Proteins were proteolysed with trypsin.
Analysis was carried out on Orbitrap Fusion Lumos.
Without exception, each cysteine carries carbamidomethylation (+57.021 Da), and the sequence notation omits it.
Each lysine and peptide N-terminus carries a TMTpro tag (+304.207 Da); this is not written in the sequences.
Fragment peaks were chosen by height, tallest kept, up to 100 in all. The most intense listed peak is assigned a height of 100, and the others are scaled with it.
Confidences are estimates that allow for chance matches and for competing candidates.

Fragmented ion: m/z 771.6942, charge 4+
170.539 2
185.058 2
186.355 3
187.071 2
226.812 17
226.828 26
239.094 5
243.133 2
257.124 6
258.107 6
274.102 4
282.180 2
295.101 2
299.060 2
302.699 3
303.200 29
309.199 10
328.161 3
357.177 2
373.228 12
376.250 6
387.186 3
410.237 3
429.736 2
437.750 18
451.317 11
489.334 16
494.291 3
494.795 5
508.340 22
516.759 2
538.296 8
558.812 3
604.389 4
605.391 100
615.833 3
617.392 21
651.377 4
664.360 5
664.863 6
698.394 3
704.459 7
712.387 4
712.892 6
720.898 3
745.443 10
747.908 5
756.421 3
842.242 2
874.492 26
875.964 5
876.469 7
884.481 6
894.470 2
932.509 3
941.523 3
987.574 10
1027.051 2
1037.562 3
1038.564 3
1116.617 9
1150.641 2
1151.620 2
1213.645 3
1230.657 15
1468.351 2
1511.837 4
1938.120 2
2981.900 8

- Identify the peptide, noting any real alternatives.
  AIQQQ[+0.9840]IENPLAQQILSGELVPGK
Est. probability: 99%

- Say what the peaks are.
  int. GE at 187.071, int. Q[+0.9840]I at 243.133, int. QQ at 257.124, int. QQ[+0.9840] at 258.107, int. SGE at 274.102, int. PLA at 282.180, y3 2+ at 303.200, int. AQQ at 328.161, int. IEN at 357.177, b1 at 376.250, int. LSGE at 387.186, int. PLAQ at 410.237, y1 at 451.317, b2 at 489.334, y2 at 508.340, int. PLAQQ at 538.296, y3 at 605.391, b3 at 617.392, int. PLAQQI at 651.377, y4 at 704.459, b4 at 745.443, b5 at 874.492, b6 at 987.574, b7 at 1116.617, b8 at 1230.657, b11 at 1511.837

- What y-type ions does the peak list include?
  y1, y2, y3 and y4.